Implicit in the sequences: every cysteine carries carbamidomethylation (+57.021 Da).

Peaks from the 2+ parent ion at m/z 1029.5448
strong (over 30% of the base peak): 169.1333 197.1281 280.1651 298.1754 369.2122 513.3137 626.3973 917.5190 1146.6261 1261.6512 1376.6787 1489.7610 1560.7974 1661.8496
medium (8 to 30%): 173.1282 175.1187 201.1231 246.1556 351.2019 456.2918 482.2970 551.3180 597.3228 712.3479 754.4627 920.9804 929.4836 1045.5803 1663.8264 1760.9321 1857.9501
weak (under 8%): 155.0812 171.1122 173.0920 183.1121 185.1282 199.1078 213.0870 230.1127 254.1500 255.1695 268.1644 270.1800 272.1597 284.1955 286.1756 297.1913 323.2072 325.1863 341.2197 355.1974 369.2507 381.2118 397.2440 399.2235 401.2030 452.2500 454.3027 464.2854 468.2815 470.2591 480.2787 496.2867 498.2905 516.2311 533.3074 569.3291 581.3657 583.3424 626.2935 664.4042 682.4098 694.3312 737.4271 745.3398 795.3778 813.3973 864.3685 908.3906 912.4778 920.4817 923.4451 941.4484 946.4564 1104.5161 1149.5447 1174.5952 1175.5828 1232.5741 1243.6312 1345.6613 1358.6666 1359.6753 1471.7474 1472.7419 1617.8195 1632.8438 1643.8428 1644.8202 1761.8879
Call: VTPVTALDDTQYQIGPIAR [0.99]
Mods: none
Formula: C91H148N24O30
Monoisotopic mass: 2057.0793 Da
Precursor error: -2.1 ppm
Backbone bonds with an ion: 16 of 18
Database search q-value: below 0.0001
Protein match: Probable branched-chain-amino-acid aminotransferase (SPO0388, Q5LXH5)
Taxon: Ruegeria pomeroyi
Residues the ladder does not order: V1-T2, P16-I17
Peak identities:
* 513.3137 = y5+
* 1376.6787 = y12+
* 1661.8496 = y15+
* 1489.7610 = y13+
* 169.1333 = int. PV-CO
* 298.1754 = b3+
* 1560.7974 = y14+
* 1261.6512 = y11+
* 1146.6261 = y10+
* 280.1651 = b3-H2O+
* 197.1281 = int. PV
* 917.5190 = y8+
* 626.3973 = y6+
* 369.2122 = int. PVTA
* 456.2918 = y4+
* 754.4627 = y7+
* 1045.5803 = y9+
* 175.1187 = y1+
* 246.1556 = y2+
* 482.2970 = int. PVTAL
* 597.3228 = int. PVTALD
* 201.1231 = b2+
* 929.4836 = y17++
* 551.3180 = b6-H2O+
* 920.9804 = y17-NH3++
* 173.1282 = a2+
* 254.1500 = int. VTA-H2O
* 1359.6753 = y12-H2O+ isotope
* 397.2440 = b4+
* 569.3291 = b6+
* 173.0920 = int. TA
* 1644.8202 = y15-NH3+
* 920.4817 = y17-H2O++
* 401.2030 = int. TALD
* 682.4098 = b7+
* 1643.8428 = y15-H2O+
* 286.1756 = int. TAL
* 480.2787 = b5-H2O+
* 496.2867 = y5-NH3+
* 1358.6666 = y12-H2O+
* 737.4271 = y7-NH3+
* 1472.7419 = y13-NH3+
* 185.1282 = int. AL
* 272.1597 = int. VTA
* 369.2507 = a4+
* 183.1121 = b2-H2O+
* 399.2235 = int. TPVT
* 664.4042 = b7-H2O+
* 268.1644 = int. IGP
* 230.1127 = int. TQ
* 1471.7474 = y13-H2O+
* 498.2905 = b5+
* 1243.6312 = y11-H2O+
* 199.1078 = int. TP
* 171.1122 = int. IG
* 155.0812 = int. GP
* 270.1800 = a3+

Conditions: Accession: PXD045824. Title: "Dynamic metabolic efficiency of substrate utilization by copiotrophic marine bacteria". Organisms in this study: Alteromonas macleodii and Ruegeria pomeroyi DSS-3. Conditions of this sample: strain: DSS-3; material: cells; medium: acetate. Proteins were proteolysed with trypsin. Spectra from Orbitrap Fusion.